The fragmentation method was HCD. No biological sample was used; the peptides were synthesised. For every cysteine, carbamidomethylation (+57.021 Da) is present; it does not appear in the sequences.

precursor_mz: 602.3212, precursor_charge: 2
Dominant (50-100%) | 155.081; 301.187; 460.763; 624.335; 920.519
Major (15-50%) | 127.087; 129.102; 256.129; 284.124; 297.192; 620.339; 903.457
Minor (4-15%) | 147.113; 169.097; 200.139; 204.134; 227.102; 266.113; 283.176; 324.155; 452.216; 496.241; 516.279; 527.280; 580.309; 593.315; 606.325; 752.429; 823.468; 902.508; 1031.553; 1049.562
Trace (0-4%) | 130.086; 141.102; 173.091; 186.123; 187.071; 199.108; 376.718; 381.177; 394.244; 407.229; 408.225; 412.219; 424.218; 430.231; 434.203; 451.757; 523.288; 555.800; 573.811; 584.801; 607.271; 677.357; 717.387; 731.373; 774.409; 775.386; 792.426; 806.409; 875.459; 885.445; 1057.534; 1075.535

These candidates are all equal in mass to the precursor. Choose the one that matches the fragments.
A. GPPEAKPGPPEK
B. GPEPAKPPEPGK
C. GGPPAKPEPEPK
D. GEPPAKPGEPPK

B. b and y ion matches: 14 for A, 22 for B, 3 for C and 16 for D.

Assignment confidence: 99%
Ions assigned: 147.113 y1; 204.134 y2; 301.187 y3; 430.231 y4; 527.280 y5; 624.335 y6; 752.429 y7; 376.718 y7++; 823.468 y8; 920.519 y9; 460.763 y9++; 1049.562 y10; 573.811 y11++; 155.081 b2; 284.124 b3; 381.177 b4; 452.216 b5; 580.309 b6; 677.357 b7; 774.409 b8; 903.457 b9; 1057.534 b11; 129.102 y1-H2O; 130.086 y1-NH3; 186.123 y2-H2O; 283.176 y3-H2O; 412.219 y4-H2O; 606.325 y6-H2O; 902.508 y9-H2O; 451.757 y9-H2O++; 1031.553 y10-H2O; 516.279 y10-H2O++; 266.113 b3-H2O; 434.203 b5-H2O; 885.445 b9-H2O; 127.087 a2; 256.129 a3; 424.218 a5; 875.459 a9; 593.315 precursor-H2O++; 141.102 int PA-CO; 169.097 int PA; 199.108 int PE-CO; 200.139 int AK; 227.102 int PE; 297.192 int PAK; 324.155 int PEP; 394.244 int PAKP; 523.288 int PEPAK; 620.339 int PEPAKP